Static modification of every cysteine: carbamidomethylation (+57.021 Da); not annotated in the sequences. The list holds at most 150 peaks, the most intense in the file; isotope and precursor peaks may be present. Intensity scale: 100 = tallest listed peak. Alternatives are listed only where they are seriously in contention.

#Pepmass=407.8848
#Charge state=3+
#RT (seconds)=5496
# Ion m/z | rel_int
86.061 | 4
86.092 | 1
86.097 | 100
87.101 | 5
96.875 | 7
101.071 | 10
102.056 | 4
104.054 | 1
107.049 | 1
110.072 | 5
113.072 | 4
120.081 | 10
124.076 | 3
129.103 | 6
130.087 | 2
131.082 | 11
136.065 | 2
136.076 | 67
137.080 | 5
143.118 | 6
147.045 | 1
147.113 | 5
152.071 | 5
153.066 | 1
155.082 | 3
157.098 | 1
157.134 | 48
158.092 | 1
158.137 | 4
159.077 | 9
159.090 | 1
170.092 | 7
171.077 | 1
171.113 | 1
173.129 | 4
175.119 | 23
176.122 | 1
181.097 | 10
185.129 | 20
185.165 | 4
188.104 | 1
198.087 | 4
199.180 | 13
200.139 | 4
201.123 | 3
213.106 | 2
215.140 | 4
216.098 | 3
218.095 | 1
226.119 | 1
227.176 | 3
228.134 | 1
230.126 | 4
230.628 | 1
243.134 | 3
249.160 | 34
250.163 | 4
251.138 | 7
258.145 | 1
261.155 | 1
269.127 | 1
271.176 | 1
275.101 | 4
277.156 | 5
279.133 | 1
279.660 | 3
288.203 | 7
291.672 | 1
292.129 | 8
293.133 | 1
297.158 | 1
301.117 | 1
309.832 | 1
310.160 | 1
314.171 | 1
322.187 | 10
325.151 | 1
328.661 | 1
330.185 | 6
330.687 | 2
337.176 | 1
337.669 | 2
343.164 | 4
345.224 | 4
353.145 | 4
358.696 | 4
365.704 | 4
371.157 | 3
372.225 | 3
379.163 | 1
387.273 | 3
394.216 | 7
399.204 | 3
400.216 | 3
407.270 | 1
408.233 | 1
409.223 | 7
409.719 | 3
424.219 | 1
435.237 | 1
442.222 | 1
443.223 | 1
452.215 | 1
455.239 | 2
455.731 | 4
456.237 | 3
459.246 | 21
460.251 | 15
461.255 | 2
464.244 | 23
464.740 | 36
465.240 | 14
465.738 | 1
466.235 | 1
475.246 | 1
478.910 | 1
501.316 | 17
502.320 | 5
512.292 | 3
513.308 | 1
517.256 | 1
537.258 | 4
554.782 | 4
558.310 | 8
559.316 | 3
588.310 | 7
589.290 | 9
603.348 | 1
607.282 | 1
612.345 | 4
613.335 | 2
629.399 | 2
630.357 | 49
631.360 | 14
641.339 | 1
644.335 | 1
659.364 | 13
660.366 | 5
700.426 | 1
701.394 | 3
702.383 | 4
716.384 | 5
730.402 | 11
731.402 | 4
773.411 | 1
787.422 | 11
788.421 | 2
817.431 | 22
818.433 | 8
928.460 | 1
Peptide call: LYQSATVHFR (99%)
Mods: none
Error: +1.9 ppm
Explained intensity: 54%
Bonds covered: 9 of 9
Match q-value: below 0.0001
Neutral mass: 1220.633 Da
Stretches of unproven order: none
Assigned peaks:
- imm(L/I), 86.097
- imm(L/I) 13C, 87.101
- imm(Q), 101.071
- imm(H), 110.072
- imm(F), 120.081
- SA-CO internal, 131.082
- imm(Y), 136.076
- imm(Y) 13C, 137.080
- y1-NH3, 158.092
- SA internal, 159.077
- TV-CO internal, 173.129
- y1, 175.119
- y1 13C, 176.122
- QS-CO internal, 188.104
- QS-H2O internal, 198.087
- TV internal, 201.123
- QS internal, 216.098
- y3++, 230.126
- y3++ 13C, 230.628
- a2, 249.160
- a2 13C, 250.163
- b2, 277.156
- y4++, 279.660
- YQ internal, 292.129
- YQ internal 13C, 293.133
- y2, 322.187
- y5++, 330.185
- y5++ 13C, 330.687
- y6++, 365.704
- YQS internal, 379.163
- y7-H2O++, 400.216
- y3-NH3, 442.222
- y3, 459.246
- y8-H2O++, 464.244
- y8-NH3++, 464.740
- y8-NH3++ 13C, 465.240
- y8-NH3++ 13C2, 465.738
- y9++, 554.782
- y4, 558.310
- y4 13C, 559.316
- y5, 659.364
- y5 13C, 660.366
- y6, 730.402
- y6 13C, 731.402
- y7, 817.431
- y7 13C, 818.433
- y8-NH3, 928.460

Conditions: Sample conditions: organism: Synechococcus; treatment: cyanophage infection. The peptides come from proteins digested with trypsin. Which instrument and fragmentation? Q Exactive and HCD.